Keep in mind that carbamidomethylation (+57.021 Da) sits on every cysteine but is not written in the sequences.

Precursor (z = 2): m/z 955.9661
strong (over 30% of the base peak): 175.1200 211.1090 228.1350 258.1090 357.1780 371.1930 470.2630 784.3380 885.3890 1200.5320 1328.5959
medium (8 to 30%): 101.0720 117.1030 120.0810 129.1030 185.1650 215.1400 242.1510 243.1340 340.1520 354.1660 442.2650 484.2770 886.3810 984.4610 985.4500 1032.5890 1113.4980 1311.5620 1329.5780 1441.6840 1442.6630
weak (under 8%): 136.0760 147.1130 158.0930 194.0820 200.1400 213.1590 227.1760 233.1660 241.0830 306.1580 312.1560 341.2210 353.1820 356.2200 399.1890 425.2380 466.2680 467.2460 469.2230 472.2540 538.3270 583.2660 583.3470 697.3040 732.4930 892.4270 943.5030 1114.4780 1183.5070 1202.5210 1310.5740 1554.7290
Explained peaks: {"175.1200": "y1+ +R", "306.1580": "y2+ +M", "469.2230": "y3+ +Y", "583.2660": "y4+ +N", "697.3040": "y5+ +N", "784.3380": "y6+ +S", "885.3890": "y7+ +T", "984.4610": "y8+ +V", "1113.4980": "y9+ +E", "1200.5320": "y10+ +S", "1328.5959": "y11+ +Q", "1441.6840": "y12+ +L", "1554.7290": "y13+ +L", "228.1350": "b2+ +VQ", "357.1780": "b3+ +E", "470.2630": "b4+ +L", "583.3470": "b5+ +L", "158.0930": "y1-NH3+", "1183.5070": "y10-NH3+", "1310.5740": "y11-H2O+", "1311.5620": "y11-NH3+", "211.1090": "b2-NH3+", "340.1520": "b3-NH3+", "200.1400": "a2+", "442.2650": "a4+", "215.1400": "EL-CO internal", "227.1760": "LL internal", "242.1510": "LQ internal", "243.1340": "EL internal", "258.1090": "QE internal", "353.1820": "QEL-H2O internal", "356.2200": "ELL internal", "371.1930": "QEL internal", "484.2770": "QELL internal", "101.0720": "imm. Q", "136.0760": "imm. Y"}
Potential peptides:
1. VQELLQSEVTSNNYMR (prob. 99%)
Modified residues: none; Elemental formula: C80H131N23O29S; Error: -1.4 ppm; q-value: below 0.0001; Source protein: Small ribosomal subunit protein bS18m (rsm18, Q1K8E0); Species: Neurospora crassa; Order not fixed by the main ion series: V1-Q2

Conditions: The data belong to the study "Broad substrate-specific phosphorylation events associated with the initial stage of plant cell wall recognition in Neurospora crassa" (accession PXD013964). The sample material stems from Neurospora crassa. The sample: strain: FGSC 2489; genotype: wild type; medium: Vogel's salts, pre-grown on 2% sucrose; treatment: D-xylose; dose: 2 mM; time: 2 minute. Protease for the digest: trypsin. Instrument for these spectra: Q Exactive.